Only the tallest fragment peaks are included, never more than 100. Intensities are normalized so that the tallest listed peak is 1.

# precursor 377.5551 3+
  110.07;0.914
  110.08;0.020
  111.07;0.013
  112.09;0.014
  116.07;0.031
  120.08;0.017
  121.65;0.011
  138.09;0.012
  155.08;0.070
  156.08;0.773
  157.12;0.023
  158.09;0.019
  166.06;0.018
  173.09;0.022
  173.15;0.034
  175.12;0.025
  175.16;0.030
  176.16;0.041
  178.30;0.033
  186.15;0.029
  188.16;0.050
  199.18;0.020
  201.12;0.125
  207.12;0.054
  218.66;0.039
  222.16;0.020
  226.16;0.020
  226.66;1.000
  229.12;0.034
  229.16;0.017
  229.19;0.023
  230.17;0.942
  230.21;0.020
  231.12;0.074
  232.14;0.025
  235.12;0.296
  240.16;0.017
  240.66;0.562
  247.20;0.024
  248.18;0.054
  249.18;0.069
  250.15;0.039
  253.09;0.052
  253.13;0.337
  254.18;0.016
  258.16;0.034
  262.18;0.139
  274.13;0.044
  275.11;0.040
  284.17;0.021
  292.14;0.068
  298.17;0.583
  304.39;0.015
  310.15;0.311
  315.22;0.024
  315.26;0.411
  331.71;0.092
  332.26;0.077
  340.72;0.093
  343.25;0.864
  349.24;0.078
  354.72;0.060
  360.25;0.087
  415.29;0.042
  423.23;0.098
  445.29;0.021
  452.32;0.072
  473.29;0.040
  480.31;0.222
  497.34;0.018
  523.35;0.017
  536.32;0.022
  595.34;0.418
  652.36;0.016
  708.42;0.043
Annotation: cleaved tag (230.17), imm H (110.07), b1+ (343.25), y1+ (156.08), b3++ (298.17), b2++ (240.66), b3+ (595.34), a1+ (315.26), y2+ (253.13), y3+ (310.15), y2-H2O+ (235.12), b2+ (480.31), int. DL-CO (201.12), y4+ (423.23), a2+ (452.32), int. GP (155.08), y3-H2O+ (292.14), b4++ (354.72), int. HD (253.09), b4+ (708.42), int. DL (229.12), y5+ (536.32)
Peptide call: [+229.1629]-LHDLLGPH - 99%
Modified residues: a TMT 6/10/11-plex tag on the N-terminus
Theoretical neutral mass: 1129.6447 Da
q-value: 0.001
Order not fixed by the main ion series: none

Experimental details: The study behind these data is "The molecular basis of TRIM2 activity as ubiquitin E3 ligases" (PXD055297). Species in the dataset: Homo sapiens and Mus musculus. The sample: method: TMT isobaric labelling, high pH reversed-phase fractionation, nanoLC-MS/MS DDA; fraction: fraction 3. Protease used: trypsin. Precursors were fragmented using HCD.